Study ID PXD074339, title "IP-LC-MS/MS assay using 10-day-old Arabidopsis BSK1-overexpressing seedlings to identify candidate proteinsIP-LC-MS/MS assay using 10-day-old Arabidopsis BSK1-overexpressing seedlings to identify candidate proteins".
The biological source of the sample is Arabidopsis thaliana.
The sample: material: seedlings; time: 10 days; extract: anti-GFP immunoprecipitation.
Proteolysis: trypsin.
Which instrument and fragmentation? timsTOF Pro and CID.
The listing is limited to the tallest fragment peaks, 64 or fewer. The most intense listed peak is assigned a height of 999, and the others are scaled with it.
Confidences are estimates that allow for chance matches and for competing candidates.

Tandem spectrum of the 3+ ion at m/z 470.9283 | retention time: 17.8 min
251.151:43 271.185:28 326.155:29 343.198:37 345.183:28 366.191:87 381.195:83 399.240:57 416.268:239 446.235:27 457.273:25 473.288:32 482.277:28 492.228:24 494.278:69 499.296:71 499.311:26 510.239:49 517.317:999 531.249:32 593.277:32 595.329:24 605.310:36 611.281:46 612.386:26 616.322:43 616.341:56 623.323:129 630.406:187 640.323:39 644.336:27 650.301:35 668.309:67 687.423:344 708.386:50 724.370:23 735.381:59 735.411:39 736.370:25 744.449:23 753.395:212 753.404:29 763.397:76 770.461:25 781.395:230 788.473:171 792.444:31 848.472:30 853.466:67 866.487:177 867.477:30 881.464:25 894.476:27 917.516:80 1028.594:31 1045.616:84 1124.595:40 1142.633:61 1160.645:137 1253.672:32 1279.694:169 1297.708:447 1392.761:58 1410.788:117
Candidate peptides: {"LHDKETGITQLR": "99%"}
Elemental formula: C60H103N19O20
Neutral mass: 1409.763 Da
Explained peaks:
517.317 → y4
1297.708 → y11
687.423 → y6
416.268 → y3
781.395 → b7
753.395 → a7
630.406 → y5
866.487 → a8
788.473 → y7
1279.694 → y11-H2O
1160.645 → y10
623.323 → b5
1410.788 → prec
1045.616 → y9
381.195 → internal HDK
917.516 → y8
494.278 → b4
1142.633 → y10-H2O
399.240 → y3-NH3
510.239 → internal HDKE
251.151 → b2
605.310 → b5-H2O
1028.594 → y9-NH3
894.476 → b8
499.311 → y4-H2O
612.386 → y5-H2O
770.461 → y7-H2O
595.329 → a5
724.370 → b6